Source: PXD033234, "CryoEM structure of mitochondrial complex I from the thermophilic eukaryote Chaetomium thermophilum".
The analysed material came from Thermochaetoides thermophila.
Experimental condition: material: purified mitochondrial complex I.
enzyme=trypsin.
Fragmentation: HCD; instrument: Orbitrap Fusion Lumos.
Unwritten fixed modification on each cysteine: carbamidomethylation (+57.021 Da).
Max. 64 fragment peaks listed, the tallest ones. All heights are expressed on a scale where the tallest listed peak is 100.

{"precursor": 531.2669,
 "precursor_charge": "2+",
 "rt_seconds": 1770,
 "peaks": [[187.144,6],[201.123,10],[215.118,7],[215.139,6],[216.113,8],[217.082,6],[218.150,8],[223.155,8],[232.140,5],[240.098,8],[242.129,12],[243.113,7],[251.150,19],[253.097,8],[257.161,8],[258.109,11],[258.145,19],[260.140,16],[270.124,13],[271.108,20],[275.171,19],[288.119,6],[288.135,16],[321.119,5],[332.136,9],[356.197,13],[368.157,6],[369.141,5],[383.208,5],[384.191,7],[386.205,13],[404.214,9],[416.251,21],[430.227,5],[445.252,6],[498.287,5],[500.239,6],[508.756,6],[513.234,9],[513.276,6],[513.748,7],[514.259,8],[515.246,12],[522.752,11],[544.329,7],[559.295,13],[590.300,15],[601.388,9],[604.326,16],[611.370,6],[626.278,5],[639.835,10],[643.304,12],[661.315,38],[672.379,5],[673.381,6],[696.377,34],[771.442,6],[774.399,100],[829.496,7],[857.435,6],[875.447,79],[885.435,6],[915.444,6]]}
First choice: WTLEQEQK
Assignment confidence: 0.99
Other contenders: -
Modified residues: none
Chemical formula: C47H72N12O16
Calculated monoisotopic mass: 1060.5189 Da
Precursor error: +0.3 ppm
Matched intensity: 52%
Cleavages seen: 5 of 7
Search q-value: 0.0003
Taxon: Chaetomium thermophilum
Neutral mass: 1060.519 Da
Order not fixed by the main ion series: E4-Q5, Q7-K8
Fragment assignments: 187.14 int(TL-28), 215.14 int(TL), 240.10 int(EQ-18), 257.16 y2-18, 258.11 int(EQ), 258.15 y2-17, 260.14 a2, 270.12 b2-18, 275.17 y2, 288.14 b2, 383.21 b3-18, 386.21 y3-18, 404.21 y3, 500.24 int(LEQE), 514.26 y4-18, 515.25 y4-17, 522.75 precursor-17^2+, 643.30 y5-18, 661.32 y5, 774.40 y6, 857.44 y7-18, 875.45 y7